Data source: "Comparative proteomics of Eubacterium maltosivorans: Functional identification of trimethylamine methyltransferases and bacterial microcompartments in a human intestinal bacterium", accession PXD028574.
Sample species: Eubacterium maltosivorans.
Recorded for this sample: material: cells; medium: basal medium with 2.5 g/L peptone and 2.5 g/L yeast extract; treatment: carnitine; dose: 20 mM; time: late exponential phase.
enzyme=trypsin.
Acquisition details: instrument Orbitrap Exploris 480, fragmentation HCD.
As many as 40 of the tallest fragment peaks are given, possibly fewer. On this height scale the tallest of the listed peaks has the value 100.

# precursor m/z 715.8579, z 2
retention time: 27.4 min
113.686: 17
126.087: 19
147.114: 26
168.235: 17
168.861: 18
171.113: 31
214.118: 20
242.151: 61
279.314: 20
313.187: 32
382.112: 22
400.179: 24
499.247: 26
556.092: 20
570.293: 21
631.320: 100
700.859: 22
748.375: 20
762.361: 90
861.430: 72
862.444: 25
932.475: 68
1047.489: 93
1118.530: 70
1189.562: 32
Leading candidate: VAAAADAVMPLMDR (confidence 99%)
Modifications: none
Elemental formula: C60H103N17O19S2
Calculated mass: 1429.7058 Da
Error: -3.1 ppm
Matched intensity: 74%
Cleavages seen: 8 of 13
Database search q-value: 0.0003
Order not shown by the fragments: V1-A2, P10-R14
Annotated peaks: 631.320 y5; 762.361 y6; 861.430 y7; 932.475 y8; 1047.489 y9; 1118.530 y10; 1189.562 y11; 171.113 b2; 242.151 b3; 313.187 b4; 499.247 b6; 570.293 b7; 214.118 int AAA